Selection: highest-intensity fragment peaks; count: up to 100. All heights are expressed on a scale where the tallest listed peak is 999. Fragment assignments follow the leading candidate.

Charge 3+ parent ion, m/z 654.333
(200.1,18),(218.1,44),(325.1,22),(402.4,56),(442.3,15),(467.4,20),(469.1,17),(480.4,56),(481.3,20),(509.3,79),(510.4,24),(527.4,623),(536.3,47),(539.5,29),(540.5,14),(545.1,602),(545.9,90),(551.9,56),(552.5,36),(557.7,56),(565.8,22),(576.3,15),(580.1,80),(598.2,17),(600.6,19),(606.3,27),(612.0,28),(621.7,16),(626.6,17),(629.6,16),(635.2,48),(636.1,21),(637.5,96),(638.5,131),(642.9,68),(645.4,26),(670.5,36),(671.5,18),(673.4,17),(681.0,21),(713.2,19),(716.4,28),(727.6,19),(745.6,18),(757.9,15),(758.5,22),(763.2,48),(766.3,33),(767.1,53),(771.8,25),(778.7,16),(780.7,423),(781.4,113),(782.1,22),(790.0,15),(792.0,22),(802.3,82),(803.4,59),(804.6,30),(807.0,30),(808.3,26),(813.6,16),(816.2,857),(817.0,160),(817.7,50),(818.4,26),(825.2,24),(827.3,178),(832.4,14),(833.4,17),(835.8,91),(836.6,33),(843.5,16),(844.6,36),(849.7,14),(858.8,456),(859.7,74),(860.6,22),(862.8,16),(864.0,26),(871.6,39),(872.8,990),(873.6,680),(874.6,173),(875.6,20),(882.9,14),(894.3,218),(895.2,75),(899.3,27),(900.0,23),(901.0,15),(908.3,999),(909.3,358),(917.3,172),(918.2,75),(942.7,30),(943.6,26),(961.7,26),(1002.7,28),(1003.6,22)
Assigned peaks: y2 at 218.1; y9^2 at 480.4; y10^2 at 545.1; b11^2 at 580.1; y14^2 at 758.5; b15^2 at 780.7; b16^2 at 816.2; y16^2 at 835.8; b17^2 at 872.8; b18^2 at 908.3; y17^2 at 917.3
Leading candidate: GAYPGRAAEERGQSEAIAK
Est. probability: 0.99
Modified residues: none; Formula: C82H133N27O29; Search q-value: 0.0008; Source protein: Acetyl-coenzyme A carboxylase carboxyl transferase subunit alpha (accA, O34847); Protein positions: 161-179; Protein's organism: Bacillus subtilis; Order not fixed by the main ion series: G1-A2, P4-G5, R6-E9, G12-E15

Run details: Taxon: Bacillus subtilis subsp. subtilis str. 168. Recorded for this sample: strain: 168 trp+; material: cells (intracellular proteins); extract: Lys-C digest; method: LTQ Orbitrap Elite, CID. Fragmentation: CID. Fragments were measured at unit resolution, so match them within 0.5 m/z.